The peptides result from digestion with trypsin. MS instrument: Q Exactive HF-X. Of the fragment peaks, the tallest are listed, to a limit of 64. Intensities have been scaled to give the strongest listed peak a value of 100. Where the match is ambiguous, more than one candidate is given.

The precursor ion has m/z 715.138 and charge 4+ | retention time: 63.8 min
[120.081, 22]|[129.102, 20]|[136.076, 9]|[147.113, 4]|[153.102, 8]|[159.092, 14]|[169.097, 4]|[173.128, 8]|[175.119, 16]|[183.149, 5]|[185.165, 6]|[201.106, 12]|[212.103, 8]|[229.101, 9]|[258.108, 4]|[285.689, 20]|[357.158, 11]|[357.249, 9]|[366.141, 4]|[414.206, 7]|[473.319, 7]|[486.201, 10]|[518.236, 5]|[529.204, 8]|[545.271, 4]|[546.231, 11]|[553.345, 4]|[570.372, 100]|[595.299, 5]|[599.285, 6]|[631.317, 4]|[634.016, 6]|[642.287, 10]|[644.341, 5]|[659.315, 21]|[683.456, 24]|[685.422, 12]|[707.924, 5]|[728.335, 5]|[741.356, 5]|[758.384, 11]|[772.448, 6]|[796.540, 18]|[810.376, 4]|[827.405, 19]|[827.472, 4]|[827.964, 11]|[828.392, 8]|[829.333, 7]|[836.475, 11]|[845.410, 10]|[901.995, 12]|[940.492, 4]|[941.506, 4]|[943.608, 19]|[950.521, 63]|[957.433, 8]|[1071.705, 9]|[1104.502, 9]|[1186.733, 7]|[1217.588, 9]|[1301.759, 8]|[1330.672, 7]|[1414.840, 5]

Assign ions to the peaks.
y1 +R at 175.119, y4 +GLK at 473.319, y5 +P at 570.372, y5 2+ at 285.689, y6 +I at 683.456, y7 +I at 796.540, y8 +F at 943.608, y9 +K at 1071.705, y10 +D at 1186.733, y11 +D at 1301.759, y12 +L at 1414.840, y12 2+ at 707.924, y13 2+ +E at 772.448, y14 2+ +Q at 836.475, y15 2+ +M at 901.995, y16 2+ +P at 950.521, y16 3+ at 634.016, b2 +NP at 212.103, b5 +NGY at 546.231, b6 +L at 659.315, b7 +V at 758.384, b8 +S at 845.410, y5-NH3 at 553.345, y14-H2O 2+ at 827.472, y14-NH3 2+ at 827.964, b4-NH3 at 366.141, b5-NH3 at 529.204, b6-NH3 at 642.287, b7-NH3 at 741.356, b8-H2O at 827.405, b8-NH3 at 828.392, b9-H2O at 940.492, a5 at 518.236, a6 at 631.317, internal PM-CO at 201.106, internal PM at 229.101, internal QE at 258.108, internal PMQ at 357.158, internal PMQE at 486.201, internal PNGYL at 545.271, internal PMQEL at 599.285, internal PNGYLV at 644.341, immonium F at 120.081, immonium Y at 136.076

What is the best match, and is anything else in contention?
NPNGYLVSIPMQELDDKFIIPGLKR (confidence 99%)

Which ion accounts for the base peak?
Assignment for m/z 570.372: y5, i.e. the last 5 residues (PGLKR), charge 1+.

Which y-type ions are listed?
y1, y4, y5, y6, y7, y8, y9, y10, y11, y12, y13, y14, y15 and y16.